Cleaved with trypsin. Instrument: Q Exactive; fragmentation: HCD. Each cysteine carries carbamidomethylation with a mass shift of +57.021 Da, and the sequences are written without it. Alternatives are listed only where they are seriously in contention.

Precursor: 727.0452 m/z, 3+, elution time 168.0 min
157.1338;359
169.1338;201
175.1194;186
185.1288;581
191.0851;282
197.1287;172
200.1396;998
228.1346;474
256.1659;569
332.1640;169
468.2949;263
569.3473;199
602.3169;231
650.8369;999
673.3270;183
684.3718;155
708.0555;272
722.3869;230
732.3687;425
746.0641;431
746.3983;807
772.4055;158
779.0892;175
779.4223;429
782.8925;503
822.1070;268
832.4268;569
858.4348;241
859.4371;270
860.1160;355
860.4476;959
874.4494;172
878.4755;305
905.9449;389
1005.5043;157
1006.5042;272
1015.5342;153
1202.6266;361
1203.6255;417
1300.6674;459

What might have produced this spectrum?
LAALM(+15.99)VTYPSTHGVFETGIR
ID confidence: confident

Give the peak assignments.
mz,ion
650.8369,y12 2+
185.1288,b2
256.1659,b3
832.4268,y15 2+
782.8925,y14 2+
1300.6674,y12
732.3687,y13 2+
905.9449,y16 2+
157.1338,a2
878.4755,y8
858.4348,b16-H2O 2+
602.3169,y11 2+
722.3869,y6
175.1194,y1
332.1640,ALM(+15.99) internal
1015.5342,y9

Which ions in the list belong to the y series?
y1, y6, y8, y9, y11, y12, y13, y14, y15 and y16.

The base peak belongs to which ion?
The peak at m/z 650.8369 belongs to y12 2+, i.e. the last 12 residues (PSTHGVFETGIR), charge 2+.

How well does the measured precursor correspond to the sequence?
-0.3 ppm, based on a calculated m/z of 727.0454.

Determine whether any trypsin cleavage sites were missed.
None present.